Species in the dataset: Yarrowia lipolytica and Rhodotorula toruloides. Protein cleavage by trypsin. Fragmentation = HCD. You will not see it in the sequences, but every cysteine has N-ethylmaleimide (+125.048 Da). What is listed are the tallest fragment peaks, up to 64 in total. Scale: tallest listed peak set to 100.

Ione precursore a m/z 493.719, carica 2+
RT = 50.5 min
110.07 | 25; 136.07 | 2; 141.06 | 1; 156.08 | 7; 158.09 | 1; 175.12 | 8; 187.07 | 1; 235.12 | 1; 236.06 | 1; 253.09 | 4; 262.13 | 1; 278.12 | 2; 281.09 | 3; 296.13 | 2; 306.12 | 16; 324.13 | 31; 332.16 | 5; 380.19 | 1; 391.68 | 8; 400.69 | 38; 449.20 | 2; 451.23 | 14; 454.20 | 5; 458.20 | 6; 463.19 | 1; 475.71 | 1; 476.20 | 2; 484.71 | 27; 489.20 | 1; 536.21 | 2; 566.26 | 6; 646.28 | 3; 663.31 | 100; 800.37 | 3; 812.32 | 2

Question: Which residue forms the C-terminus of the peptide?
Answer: Arginine [R].

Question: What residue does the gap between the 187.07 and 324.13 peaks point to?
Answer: A residue mass of 137.06, that of histidine (H), matches the observed gap of 137.06.

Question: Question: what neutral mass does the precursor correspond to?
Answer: 985.423 Da, found by subtracting 1.00728 from the m/z and multiplying the difference by 2.

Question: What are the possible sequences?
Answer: ADHPDFER (confident)

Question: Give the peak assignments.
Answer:
175.12	y1
451.23	y3
566.26	y4
663.31	y5
332.16	y5^2
800.37	y6
400.69	y6^2
458.20	y7^2
187.07	b2
324.13	b3
536.21	b5
812.32	b7
158.09	y1-17
646.28	y5-17
391.68	y6-18^2
449.20	y7-18^2
306.12	b3-18
296.13	a3
484.71	precursor-18^2
235.12	int. HP
253.09	int. DH
489.20	int. PDFE
110.07	imm H

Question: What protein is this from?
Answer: Large ribosomal subunit protein uL10 (FGENESH: predicted gene_2.252, A0A0K3C9A2, Rhodotorula toruloides), residues 68 to 75 (shared; other genes: 3).